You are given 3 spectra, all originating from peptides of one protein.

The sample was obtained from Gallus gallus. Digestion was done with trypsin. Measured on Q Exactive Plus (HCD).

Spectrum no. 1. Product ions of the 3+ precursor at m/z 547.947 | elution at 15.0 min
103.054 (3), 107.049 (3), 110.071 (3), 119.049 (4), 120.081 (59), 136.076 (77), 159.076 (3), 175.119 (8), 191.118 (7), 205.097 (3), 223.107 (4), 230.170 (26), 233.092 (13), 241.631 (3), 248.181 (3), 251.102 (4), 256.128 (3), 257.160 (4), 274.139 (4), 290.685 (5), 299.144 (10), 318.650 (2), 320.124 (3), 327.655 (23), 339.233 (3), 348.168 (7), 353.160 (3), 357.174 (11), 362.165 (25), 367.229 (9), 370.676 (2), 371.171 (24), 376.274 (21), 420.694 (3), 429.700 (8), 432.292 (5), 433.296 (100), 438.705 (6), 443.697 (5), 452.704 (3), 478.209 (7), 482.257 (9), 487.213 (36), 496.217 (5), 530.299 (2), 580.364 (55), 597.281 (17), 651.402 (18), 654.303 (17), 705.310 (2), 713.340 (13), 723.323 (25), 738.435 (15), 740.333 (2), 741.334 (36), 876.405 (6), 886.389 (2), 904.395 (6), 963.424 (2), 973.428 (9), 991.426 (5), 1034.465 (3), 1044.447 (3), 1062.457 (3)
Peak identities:
mz,ion
110.071,immonium H
120.081,immonium F
136.076,immonium Y
159.076,internal-SA
205.097,internal-FG
223.107,internal-SY-CO
230.170,tag ion
233.092,internal-SY-H2O
241.631,b2++
251.102,internal-SY
290.685,y3++
299.144,b3++
318.650,b4-H2O++
327.655,b4++
339.233,a1
362.165,b5-H2O++
367.229,b1
371.171,b5++
376.274,y1
433.296,y2
443.697,b6-H2O++
452.704,b6++
482.257,b2
487.213,b7-H2O++
496.217,b7++
580.364,y3
597.281,b3
651.402,y4
654.303,b4
713.340,a5
723.323,b5-H2O
738.435,y5
741.334,b5
876.405,a6
886.389,b6-H2O
904.395,b6
991.426,b7
1034.465,a8
1044.447,b8-H2O
1062.457,b8
Peptide matches: {"[+229.1629]-HDDGSYSAFGK[+229.1629]": 0.99}

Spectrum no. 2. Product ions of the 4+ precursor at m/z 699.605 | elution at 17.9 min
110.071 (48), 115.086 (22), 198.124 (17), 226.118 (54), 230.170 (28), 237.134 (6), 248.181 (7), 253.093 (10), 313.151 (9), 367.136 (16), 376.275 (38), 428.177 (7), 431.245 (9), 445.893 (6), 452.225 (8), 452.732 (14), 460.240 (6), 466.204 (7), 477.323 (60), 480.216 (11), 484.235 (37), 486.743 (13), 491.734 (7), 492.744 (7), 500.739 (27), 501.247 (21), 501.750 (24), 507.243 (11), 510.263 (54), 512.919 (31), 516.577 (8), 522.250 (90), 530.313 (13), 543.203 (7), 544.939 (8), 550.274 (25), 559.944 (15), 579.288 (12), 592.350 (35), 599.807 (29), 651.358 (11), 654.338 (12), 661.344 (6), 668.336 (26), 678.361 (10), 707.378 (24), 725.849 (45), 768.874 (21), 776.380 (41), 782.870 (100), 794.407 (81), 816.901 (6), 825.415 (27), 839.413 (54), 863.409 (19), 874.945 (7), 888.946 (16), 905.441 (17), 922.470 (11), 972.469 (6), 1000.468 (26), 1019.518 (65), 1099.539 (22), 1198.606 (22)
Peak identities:
mz,ion
110.071,immonium H
198.124,internal-PQ-CO
226.118,internal-PQ
230.170,tag ion
237.134,internal-HV
253.093,internal-HD
313.151,internal-PQS
367.136,internal-HDN
376.275,y1
428.177,internal-PQSD
431.245,b2
445.893,b10+++
452.732,y6-H2O++
466.204,internal-VHDN
477.323,y2
480.216,internal-HDNL
484.235,b11+++
491.734,b7-H2O++
500.739,b7++
501.750,y7-NH3++
510.263,y7++
522.250,b12+++
530.313,b3
543.203,internal-PQSDD
550.274,b8++
559.944,b13+++
592.350,y3
599.807,b9++
668.336,b10++
707.378,y4
725.849,b11++
776.380,b5
782.870,b12++
794.407,y5
839.413,b13++
863.409,b6
888.946,b14++
905.441,y6-NH3
922.470,y6
972.469,a7
1000.468,b7
1019.518,y7
1099.539,b8
1198.606,b9
Peptide matches: {"[+229.1629]-NSVMDSHVVHDNLVPQSDDTK[+229.1629]": 0.99}

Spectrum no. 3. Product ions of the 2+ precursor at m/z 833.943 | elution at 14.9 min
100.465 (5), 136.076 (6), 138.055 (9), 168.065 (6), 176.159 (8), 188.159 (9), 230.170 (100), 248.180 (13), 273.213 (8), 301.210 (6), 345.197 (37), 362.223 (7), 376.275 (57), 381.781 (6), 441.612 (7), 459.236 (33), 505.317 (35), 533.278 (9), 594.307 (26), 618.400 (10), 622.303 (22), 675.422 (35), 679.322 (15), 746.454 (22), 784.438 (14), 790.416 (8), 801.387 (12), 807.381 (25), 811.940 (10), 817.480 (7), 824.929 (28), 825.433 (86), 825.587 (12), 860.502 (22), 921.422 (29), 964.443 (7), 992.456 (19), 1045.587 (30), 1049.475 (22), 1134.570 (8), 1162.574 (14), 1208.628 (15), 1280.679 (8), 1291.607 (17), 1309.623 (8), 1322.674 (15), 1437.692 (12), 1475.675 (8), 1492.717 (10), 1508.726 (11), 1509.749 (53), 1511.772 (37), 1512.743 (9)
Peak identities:
mz,ion
136.076,immonium Y
230.170,tag ion
345.197,b1
376.275,y1
459.236,b2
505.317,y2
594.307,a3
618.400,y3
622.303,b3
675.422,y4
679.322,b4
746.454,y5
807.381,b5
824.929,prec-H2O++
825.433,prec-NH3++
860.502,y6
921.422,b6
992.456,b7
1045.587,y8
1049.475,b8
1134.570,a9
1162.574,b9
1208.628,y9
1291.607,b10
1322.674,y10
Peptide matches: {"[+229.1629]-DNYGQNAGIEK[+229.1629]": 0.99}

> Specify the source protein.
Alpha-2-macroglobulin-like protein 1 (A2ML2, A0A8V0ZS34).

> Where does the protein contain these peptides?
DNYGQNAGIEK (430-440), NSVMDSHVVHDNLVPQSDDTK (706-726), HDDGSYSAFGK (1018-1028).

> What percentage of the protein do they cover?
43 of 1441 residues, which is 3%.